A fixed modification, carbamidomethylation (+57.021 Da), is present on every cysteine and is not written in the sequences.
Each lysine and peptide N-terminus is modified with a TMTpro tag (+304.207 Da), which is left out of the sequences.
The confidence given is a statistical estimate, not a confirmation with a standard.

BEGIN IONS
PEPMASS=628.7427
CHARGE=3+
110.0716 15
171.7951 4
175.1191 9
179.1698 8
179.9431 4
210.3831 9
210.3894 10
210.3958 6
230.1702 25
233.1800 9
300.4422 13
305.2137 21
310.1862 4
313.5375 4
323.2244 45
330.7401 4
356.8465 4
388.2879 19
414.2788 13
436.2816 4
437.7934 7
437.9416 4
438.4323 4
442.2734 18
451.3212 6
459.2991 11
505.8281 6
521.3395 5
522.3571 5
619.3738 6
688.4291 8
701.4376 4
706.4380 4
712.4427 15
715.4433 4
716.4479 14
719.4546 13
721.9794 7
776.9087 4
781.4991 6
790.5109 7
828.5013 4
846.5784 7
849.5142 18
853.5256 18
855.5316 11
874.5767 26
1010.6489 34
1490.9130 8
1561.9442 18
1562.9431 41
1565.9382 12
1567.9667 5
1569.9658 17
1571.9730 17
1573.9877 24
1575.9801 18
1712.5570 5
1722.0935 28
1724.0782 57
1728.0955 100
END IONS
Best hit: HKRTPALIALR
Certainty: strong, 85%
Molecular formula: C73[13C]14H152N22[15N]4O19
Precursor error: -0.8 ppm
Matched intensity: 19%
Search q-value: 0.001
Identified fragments: H immonium 110.07; y1 175.12; tag ion 305.21; a1 414.28; b2²⁺ 437.79; b1 442.27; y9²⁺ 505.83; y10²⁺ 721.98; a2 846.58; b2 874.58; y9 1010.65

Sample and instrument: Sample origin: Homo sapiens. Heart tissue reduced/alkylated (TCEP, chloroacetamide), SP3 Lys-C/trypsin digestion, TiO2 then Fe-NTA phosphopeptide enrichment, TMTpro labelling, high-pH reversed-phase fractionation into 12 fractions, nanoLC C18 on Q Exactive HF-X, DDA top15 HCD. Protease used: trypsin. Instrument = Q Exactive HF-X. These are deconvoluted peaks, so an ion of higher charge, the precursor included, can appear at its 1+ m/z.